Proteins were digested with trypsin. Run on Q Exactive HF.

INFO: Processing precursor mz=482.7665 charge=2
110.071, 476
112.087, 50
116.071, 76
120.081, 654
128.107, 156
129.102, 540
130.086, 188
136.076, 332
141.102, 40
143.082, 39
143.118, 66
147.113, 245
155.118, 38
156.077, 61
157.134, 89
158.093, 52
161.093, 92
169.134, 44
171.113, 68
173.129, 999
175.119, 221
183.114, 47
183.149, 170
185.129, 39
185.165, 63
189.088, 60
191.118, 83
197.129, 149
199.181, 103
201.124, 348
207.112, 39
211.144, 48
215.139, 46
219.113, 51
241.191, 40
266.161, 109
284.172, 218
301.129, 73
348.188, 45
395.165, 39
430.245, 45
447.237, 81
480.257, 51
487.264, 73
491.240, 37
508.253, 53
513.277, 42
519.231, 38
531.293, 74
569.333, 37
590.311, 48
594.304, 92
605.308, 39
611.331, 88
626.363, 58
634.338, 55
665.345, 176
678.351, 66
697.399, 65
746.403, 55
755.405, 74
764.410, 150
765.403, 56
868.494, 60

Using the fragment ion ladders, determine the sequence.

Precursor: m/z 482.7665; charge: 2+; neutral mass: 963.518 Da.

Starting from water plus a proton (19.018), the y series reads from the C-terminus:
y1 147.113: +128.095 = K
y2 284.172: +137.059 = H
y3 447.237: +163.065 = Y
y4 594.304: +147.067 = F
y5 665.345: +71.041 = A
y6 764.410: +99.065 = V
What is left from the last y ion to MH+: 200.12 = a gap (could be L/I + S, or T + V, in either order)

Sequence with mass gaps: [200.12]VAFYHK.

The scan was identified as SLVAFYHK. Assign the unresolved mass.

200.12 Da is SL, whose residues add up to 200.116.
Peptide mass: 963.518 Da (calculated).

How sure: 0.99
Peak annotations: 110.071 imm(H), 120.081 imm(F), 129.102 y1-H2O, 130.086 y1-NH3, 136.076 imm(Y), 143.118 int. VA-CO, 147.113 y1, 171.113 int. VA, 173.129 a2, 183.114 b2-H2O, 191.118 int. AF-CO, 201.124 b2, 219.113 int. AF, 266.161 y2-H2O, 284.172 y2, 301.129 int. YH, 447.237 y3, 594.304 y4, 665.345 y5, 764.410 y6